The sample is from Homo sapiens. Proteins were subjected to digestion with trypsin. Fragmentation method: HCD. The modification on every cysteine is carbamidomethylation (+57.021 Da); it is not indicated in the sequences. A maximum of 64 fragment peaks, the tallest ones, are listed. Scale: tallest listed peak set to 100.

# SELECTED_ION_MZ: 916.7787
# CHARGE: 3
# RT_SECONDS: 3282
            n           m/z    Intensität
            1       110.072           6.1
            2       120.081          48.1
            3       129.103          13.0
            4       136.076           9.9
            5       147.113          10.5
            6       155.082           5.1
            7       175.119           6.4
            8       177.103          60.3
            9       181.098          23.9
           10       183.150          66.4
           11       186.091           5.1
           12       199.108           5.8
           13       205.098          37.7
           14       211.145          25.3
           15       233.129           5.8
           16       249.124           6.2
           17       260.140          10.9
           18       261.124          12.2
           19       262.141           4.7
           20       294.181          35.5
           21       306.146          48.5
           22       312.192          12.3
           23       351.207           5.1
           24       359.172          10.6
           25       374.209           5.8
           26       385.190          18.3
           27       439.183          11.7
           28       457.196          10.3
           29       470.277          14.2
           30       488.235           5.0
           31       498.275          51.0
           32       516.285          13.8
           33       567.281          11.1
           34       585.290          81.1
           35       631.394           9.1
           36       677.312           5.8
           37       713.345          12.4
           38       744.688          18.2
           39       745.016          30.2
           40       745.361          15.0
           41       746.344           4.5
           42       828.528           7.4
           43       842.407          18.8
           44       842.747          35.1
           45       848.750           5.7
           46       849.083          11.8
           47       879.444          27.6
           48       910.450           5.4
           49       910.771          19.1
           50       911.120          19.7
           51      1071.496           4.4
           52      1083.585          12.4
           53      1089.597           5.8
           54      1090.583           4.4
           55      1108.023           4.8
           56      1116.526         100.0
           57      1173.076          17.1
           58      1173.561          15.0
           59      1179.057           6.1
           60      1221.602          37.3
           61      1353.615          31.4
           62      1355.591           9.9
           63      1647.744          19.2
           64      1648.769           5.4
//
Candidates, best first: {"GFTPIPGTIEMLHPWNNEGAPPEDK picked at isotope +1": "90%"}
Share of listed intensity explained: 69% | Bond coverage: 10 of 24 | From protein: Desmoglein-2 (DSG2, Q14126) | Neutral mass: 2747.314 Da (M+1 peak) | Residues whose order the peaks leave open: G1-F2, P6-H13, P14-E18, G19-A20, P22-E23
Peaks accounted for: 110.072 = imm H; 120.081 = imm F; 129.103 = y1-H2O; 147.113 = y1; 155.082 = internal PG; 177.103 = a2; 181.098 = internal TP-H2O; 183.150 = internal PI-CO; 199.108 = internal TP; 205.098 = b2; 211.145 = internal PI; 249.124 = internal FT; 262.141 = y2; 294.181 = internal TPI-H2O; 306.146 = b3; 312.192 = internal TPI; 385.190 = b4-H2O; 439.183 = internal PPED; 488.235 = y4; 498.275 = b5-H2O; 516.285 = b5; 567.281 = y5-H2O; 585.290 = y5; 677.312 = y12 2+; 713.345 = y7; 910.450 = precursor-H2O 3+; 910.771 = precursor-NH3 3+; 1108.023 = y20-NH3 2+; 1116.526 = y20 2+; 1173.076 = y21 2+; 1221.602 = y22 2+; 1353.615 = y12